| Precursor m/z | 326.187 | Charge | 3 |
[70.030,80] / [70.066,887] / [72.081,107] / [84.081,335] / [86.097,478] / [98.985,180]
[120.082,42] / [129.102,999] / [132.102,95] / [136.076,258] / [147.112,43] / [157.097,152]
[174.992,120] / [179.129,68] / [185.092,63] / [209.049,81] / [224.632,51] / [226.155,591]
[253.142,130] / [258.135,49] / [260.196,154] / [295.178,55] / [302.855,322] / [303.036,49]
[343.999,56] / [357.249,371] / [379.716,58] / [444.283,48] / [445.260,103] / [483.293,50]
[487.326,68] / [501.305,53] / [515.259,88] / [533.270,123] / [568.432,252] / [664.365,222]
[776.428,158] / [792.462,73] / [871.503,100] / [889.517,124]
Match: SPKYGSPKL [0.99]
Mods: none
Elemental formula: C45H73N11O13
Cleavages seen: 8 of 8
Residues the ladder does not order: none
Identified fragments: 70.07 -> immonium P, 84.08 -> immonium K-17, 86.10 -> immonium L/I, 132.10 -> y1, 136.08 -> immonium Y, 157.10 -> b3^2+, 179.13 -> y3^2+, 185.09 -> b2, 226.16 -> internal-PK, 258.14 -> b5-18^2+, 260.20 -> y2, 295.18 -> b3-18, 357.25 -> y3, 444.28 -> y4, 445.26 -> y8^2+, 483.29 -> y5-18, 501.31 -> y5, 515.26 -> b5-18, 533.27 -> b5, 664.37 -> y6, 792.46 -> y7, 871.50 -> y8-18, 889.52 -> y8

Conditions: Source species: Homo sapiens. The workflow contained no protease digestion step. The instrument in this experiment was orbitrap.